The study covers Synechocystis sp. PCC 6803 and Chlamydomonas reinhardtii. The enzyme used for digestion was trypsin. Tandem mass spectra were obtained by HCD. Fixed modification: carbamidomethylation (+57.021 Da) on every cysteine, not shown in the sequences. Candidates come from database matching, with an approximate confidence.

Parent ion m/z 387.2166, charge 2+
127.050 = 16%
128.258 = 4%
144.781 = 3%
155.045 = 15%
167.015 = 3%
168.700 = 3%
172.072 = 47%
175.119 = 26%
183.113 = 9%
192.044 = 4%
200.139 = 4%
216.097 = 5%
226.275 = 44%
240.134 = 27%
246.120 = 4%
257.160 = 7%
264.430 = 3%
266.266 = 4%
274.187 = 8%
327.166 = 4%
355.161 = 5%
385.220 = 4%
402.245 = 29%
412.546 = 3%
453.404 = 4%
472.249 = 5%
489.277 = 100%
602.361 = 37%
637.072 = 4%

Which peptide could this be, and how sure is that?
GNISQVR
Estimated confidence: near certain

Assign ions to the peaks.
155.045: b2-NH3 | 172.072: b2 | 175.119: y1 | 216.097: int. SQ | 257.160: a3 | 274.187: y2 | 355.161: b4-NH3 | 385.220: y3-NH3 | 402.245: y3 | 472.249: y4-NH3 | 489.277: y4 | 602.361: y5

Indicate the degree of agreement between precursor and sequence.
Taking 387.2169 as the calculated m/z, the error equals -0.7 ppm.